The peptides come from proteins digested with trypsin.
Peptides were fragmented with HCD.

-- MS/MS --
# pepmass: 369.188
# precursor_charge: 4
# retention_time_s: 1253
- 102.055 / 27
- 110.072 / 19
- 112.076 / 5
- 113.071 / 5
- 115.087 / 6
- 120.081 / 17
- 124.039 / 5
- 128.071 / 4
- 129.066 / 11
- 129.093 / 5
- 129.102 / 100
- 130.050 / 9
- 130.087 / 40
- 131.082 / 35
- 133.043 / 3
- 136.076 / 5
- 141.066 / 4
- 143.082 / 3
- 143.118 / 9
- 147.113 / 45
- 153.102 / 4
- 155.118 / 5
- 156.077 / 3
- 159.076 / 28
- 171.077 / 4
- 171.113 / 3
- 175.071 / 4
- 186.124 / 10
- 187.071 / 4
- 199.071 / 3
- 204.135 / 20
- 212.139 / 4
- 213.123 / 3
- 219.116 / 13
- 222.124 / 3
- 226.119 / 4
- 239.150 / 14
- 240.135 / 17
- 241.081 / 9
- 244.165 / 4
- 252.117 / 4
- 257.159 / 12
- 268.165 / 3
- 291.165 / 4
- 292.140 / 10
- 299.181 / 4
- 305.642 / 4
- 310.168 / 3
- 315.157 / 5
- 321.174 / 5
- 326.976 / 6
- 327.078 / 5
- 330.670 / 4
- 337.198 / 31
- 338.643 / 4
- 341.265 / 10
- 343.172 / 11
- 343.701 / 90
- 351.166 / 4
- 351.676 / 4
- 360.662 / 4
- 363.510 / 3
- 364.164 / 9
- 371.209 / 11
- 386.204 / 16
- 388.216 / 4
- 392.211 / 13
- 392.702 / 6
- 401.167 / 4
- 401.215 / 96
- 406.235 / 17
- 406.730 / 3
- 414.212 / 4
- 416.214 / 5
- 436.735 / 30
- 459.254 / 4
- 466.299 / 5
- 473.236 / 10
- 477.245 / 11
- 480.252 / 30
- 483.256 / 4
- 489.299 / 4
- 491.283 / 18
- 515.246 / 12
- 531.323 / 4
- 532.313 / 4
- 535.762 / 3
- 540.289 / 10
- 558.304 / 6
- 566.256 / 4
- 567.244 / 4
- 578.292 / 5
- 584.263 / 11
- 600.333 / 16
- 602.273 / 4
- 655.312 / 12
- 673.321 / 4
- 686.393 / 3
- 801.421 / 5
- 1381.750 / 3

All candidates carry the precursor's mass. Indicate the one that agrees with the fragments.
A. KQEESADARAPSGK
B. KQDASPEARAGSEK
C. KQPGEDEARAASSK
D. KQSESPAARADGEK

Candidate A.

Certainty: near certain, 99%
Fragment assignments: 102.055 [imm. E] | 120.081 [b_2-H2O²⁺] | 129.102 [y_1-H2O] | 130.087 [y_1-NH3] | 131.082 [internal SA-CO] | 141.066 [internal SA-H2O] | 147.113 [y_1] | 159.076 [internal SA] | 186.124 [y_2-H2O] | 187.071 [internal AD] | 204.135 [y_2] | 239.150 [b_2-H2O] | 240.135 [b_2-NH3] | 257.159 [b_2] | 291.165 [y_3] | 299.181 [y_6-H2O²⁺] | 343.172 [internal DAR] | 343.701 [y_7²⁺] | 363.510 [y_11³⁺] | 386.204 [b_3] | 388.216 [y_4] | 392.211 [y_8-H2O²⁺] | 392.702 [y_8-NH3²⁺] | 401.215 [y_8²⁺] | 414.212 [internal ADAR] | 436.735 [y_9²⁺] | 459.254 [y_5] | 480.252 [y_10²⁺] | 515.246 [b_4] | 535.762 [y_11-H2O²⁺] | 584.263 [b_5-H2O] | 602.273 [b_5] | 655.312 [b_6-H2O] | 673.321 [b_6] | 686.393 [y_7] | 801.421 [y_8]